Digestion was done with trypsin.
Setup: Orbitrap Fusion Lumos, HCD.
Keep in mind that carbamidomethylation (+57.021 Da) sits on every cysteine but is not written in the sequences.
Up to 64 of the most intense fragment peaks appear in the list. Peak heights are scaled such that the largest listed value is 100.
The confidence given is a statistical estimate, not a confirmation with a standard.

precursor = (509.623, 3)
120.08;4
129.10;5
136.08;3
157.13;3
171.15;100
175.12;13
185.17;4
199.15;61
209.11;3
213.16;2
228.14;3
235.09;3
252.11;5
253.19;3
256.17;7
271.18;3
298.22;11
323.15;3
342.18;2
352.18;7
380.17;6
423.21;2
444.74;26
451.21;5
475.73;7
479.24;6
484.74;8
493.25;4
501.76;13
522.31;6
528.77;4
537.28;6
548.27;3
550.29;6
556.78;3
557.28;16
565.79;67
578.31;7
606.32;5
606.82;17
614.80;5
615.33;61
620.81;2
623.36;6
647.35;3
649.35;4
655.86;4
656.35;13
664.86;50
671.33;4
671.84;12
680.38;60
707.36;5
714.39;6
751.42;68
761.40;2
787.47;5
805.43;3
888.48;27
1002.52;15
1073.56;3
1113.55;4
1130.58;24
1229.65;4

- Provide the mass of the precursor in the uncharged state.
  1525.847 Da, which is the difference m/z − 1.00728 multiplied by 3.

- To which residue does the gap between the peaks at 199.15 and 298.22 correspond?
  A difference of 99.07 is observed; it matches valine (V), residue mass 99.07.

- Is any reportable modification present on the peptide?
  No.

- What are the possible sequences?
  1) VVVVGANHAGTSFIR (near certain)

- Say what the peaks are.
  175.12 (y1+), 522.31 (y4+), 623.36 (y5+), 680.38 (y6+), 751.42 (y7+), 888.48 (y8+), 444.74 (y8++), 1002.52 (y9+), 501.76 (y9++), 1073.56 (y10+), 537.28 (y10++), 1130.58 (y11+), 565.79 (y11++), 1229.65 (y12+), 615.33 (y12++), 664.86 (y13++), 714.39 (y14++), 199.15 (b2+), 298.22 (b3+), 271.18 (y2-NH3+), 493.25 (y9-NH3++), 528.77 (y10-NH3++), 1113.55 (y11-NH3+), 556.78 (y11-H2O++), 557.28 (y11-NH3++), 606.82 (y12-NH3++), 655.86 (y13-H2O++), 656.35 (y13-NH3++), 171.15 (a2+), 209.11 (HA internal), 228.14 (VGA internal), 252.11 (NH internal), 256.17 (VVG internal), 323.15 (ANH internal), 342.18 (VGAN internal), 380.17 (GANH internal), 120.08 (imm. F)

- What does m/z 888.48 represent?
  Ion y8+ is the peak at m/z 888.48: the last 8 residues (HAGTSFIR), charge 1+.

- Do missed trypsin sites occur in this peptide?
  No missed sites.

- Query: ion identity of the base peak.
  Peak m/z 171.15 -> a2+: the first 2 residues (VV), charge 1+, minus CO.